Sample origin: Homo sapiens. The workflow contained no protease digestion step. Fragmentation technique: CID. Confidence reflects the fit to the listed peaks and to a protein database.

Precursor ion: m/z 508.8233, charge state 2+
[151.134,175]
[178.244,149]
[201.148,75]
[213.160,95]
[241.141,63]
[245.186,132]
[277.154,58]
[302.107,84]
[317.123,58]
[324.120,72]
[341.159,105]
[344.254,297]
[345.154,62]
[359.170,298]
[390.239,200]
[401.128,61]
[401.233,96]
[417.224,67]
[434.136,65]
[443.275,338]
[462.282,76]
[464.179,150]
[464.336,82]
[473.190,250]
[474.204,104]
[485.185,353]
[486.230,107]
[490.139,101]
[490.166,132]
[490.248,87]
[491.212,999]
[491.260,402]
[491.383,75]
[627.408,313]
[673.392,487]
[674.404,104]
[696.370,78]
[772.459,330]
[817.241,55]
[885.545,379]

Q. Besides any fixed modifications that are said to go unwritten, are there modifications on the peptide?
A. No modification to report.

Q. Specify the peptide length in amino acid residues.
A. Residue count: 9.

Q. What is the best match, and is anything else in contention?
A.
#1 YLLPSVVLL, probability 0.99

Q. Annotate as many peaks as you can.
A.
  245.186 y2
  277.154 b2
  344.254 y3
  390.239 b3
  627.408 y6
  673.392 b6
  772.459 b7
  885.545 b8

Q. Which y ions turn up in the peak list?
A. y2, y3 and y6.

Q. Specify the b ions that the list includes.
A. b2, b3, b6, b7 and b8.